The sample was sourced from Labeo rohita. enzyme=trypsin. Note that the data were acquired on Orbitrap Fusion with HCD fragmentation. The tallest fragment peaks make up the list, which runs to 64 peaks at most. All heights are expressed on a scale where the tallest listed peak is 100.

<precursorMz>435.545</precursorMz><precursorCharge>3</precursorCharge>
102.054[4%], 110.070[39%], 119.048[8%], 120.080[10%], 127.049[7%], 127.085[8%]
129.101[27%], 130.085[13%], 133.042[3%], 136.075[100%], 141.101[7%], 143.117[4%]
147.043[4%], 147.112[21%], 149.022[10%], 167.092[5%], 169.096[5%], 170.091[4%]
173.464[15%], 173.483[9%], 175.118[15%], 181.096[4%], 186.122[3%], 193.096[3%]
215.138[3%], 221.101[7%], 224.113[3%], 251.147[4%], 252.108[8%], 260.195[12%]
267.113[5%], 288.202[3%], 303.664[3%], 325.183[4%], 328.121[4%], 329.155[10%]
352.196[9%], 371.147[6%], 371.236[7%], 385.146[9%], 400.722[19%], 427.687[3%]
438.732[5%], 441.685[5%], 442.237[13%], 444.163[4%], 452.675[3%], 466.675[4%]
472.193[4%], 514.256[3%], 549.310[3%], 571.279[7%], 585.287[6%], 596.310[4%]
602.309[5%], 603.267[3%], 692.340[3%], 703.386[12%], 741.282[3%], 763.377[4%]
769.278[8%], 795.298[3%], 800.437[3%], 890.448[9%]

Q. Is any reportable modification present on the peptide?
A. Yes: carbamidomethylation on C7.

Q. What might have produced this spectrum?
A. YGGHGYC[Carbamidomethyl]HILK (near certain)

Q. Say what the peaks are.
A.
y1	147.11
y2	260.20
y7	890.45
y8(2+)	514.26
y10(2+)	571.28
b5	472.19
b8(2+)	466.68
y1-H2O	129.10
y1-NH3	130.09
a2	193.10
int GGH	252.11
imm H	110.07
imm C(cam)	133.04
imm Y	136.08

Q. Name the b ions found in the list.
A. b5 and b8.

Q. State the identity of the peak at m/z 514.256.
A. The ion observed at m/z 514.256 is y8(2+). It represents the last 8 residues (HGYCHILK), charge 2+.

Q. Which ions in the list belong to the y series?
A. y1, y2, y7, y8 and y10.

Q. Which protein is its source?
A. N-acetyltaurine hydrolase (ROHU_002133, A0A498NZP2), residues 308 to 318; the same sequence is also encoded elsewhere (other genes: 1).